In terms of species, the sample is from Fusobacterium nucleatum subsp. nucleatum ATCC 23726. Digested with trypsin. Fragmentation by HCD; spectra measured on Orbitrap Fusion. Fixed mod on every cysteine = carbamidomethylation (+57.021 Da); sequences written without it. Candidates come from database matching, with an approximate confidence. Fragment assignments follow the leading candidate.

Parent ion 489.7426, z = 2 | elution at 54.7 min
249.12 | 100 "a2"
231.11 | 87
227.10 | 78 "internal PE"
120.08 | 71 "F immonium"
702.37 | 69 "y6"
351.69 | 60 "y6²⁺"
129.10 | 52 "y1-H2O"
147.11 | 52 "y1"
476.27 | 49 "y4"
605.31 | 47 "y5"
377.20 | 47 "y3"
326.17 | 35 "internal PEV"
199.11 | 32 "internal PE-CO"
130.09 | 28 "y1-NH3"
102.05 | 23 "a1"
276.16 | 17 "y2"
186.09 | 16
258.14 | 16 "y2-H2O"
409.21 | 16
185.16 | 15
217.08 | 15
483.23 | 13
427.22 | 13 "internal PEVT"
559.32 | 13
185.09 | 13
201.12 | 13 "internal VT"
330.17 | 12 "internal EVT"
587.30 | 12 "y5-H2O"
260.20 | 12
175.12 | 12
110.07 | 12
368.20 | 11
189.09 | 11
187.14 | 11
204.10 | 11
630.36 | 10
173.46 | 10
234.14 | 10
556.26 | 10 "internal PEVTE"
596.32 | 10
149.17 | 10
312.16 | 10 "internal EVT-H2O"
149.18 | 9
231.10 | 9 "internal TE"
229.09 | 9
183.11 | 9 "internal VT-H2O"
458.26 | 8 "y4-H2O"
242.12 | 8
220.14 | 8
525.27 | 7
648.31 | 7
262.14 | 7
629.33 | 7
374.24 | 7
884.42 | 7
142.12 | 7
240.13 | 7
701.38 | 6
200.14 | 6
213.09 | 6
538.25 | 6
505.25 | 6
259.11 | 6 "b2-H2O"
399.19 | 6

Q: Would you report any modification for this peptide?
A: Negative.

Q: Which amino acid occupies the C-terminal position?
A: Lysine, K.

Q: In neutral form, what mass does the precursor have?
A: The expression (m/z − 1.00728) × 2 evaluates to 977.471 Da.

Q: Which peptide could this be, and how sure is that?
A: EFPEVTEK
Posterior probability: 0.99
Probably mixed in: DPNRVEEAANNLK (3+), giving 213.09 b2; 260.20 y2; 374.24 y3; 483.23 b4; 559.32 y5; 630.36 y6